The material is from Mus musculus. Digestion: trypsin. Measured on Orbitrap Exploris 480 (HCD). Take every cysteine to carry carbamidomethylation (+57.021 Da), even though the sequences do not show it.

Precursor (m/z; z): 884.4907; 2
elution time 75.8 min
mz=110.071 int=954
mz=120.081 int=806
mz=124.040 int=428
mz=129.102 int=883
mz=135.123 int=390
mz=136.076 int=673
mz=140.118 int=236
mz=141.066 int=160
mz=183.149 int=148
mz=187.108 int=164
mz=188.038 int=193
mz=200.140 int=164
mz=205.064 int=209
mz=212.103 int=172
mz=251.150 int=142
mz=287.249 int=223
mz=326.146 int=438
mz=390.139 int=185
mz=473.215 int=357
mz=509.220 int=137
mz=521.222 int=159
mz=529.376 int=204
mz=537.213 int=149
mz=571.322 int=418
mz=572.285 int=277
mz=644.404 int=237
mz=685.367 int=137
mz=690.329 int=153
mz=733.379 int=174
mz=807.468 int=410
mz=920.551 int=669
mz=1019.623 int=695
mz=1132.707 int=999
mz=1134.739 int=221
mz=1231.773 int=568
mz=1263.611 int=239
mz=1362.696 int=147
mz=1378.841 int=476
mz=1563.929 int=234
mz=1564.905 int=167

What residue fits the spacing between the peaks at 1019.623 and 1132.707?
Between the peaks lies a gap of 113.084, matching leucine or isoleucine (L/I), for which the residue mass is 113.084.

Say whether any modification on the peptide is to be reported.
Yes, this peptide carries oxidation on M2, a heavy SILAC label on K15 and a heavy SILAC label on K16.

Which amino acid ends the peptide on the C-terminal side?
K (lysine).

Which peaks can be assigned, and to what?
{"y2": 287.249, "y4": 529.376, "y5": 644.404, "y6": 807.468, "y7": 920.551, "y8": 1019.623, "y9": 1132.707, "y10": 1231.773, "y11": 1378.841, "y14": 1563.929, "b2": 205.064, "b6": 537.213, "y1-H2O": 135.123, "b2-CH4SO": 141.066, "b5-CH4SO": 326.146, "b6-CH4SO": 473.215, "b7-CH4SO": 572.285, "b8-CH4SO": 685.367, "a6": 509.220, "internal-LYDE": 521.222, "imm. F": 120.081, "imm. Y": 136.076}

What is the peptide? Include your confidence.
1) GM[+15.9949]GGAFVLVLYDEIK[+6.0201]K[+6.0201] | very strong

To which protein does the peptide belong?
ADP/ATP translocase 1 (Slc25a4, P48962), residues 281 to 296 (not unique: other genes encoding it, 1).

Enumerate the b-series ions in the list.
b2 and b6.